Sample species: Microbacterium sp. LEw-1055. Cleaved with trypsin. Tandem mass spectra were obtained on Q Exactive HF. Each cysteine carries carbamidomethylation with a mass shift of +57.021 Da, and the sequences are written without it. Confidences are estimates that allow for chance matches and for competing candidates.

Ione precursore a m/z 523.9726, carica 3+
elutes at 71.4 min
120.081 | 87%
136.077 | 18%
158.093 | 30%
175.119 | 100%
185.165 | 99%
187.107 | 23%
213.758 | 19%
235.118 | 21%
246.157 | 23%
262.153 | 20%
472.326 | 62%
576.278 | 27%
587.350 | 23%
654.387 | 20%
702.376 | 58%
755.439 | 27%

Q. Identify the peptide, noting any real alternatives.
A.
- VIVRGETIDDLLAR, 0.99

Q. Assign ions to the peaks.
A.
y1 175.119
y2 246.157
y4 472.326
y5 587.350
y6 702.376
b6 654.387
b7 755.439
y1-NH3 158.093
a2 185.165

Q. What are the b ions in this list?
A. b6 and b7.

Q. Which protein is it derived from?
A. Diaminopimelate decarboxylase (lysA, A0A2T7W405, Microbacterium testaceum), residues 449 to 462.

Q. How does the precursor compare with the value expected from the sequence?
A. Since the calculated m/z is 523.9701, the error works out to +4.7 ppm.